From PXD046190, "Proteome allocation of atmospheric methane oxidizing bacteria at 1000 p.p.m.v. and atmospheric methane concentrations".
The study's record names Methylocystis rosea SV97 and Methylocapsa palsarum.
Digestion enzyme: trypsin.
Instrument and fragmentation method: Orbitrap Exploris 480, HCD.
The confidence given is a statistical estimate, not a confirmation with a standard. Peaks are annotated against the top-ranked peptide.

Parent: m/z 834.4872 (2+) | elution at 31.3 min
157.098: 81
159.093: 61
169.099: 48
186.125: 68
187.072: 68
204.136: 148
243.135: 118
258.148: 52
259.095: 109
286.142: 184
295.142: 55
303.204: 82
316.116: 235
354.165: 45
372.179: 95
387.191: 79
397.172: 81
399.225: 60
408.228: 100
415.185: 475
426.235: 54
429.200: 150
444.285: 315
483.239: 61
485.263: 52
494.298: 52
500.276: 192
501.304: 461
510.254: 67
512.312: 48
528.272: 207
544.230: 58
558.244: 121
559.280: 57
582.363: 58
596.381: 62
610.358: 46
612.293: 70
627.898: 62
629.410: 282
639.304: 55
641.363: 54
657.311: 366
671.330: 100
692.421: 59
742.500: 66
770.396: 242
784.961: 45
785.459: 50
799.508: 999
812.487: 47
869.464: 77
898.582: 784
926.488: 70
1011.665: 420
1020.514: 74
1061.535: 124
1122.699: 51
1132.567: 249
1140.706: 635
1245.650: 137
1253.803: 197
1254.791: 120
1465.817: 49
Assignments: nothing assigned
Best hit: no peptide assigned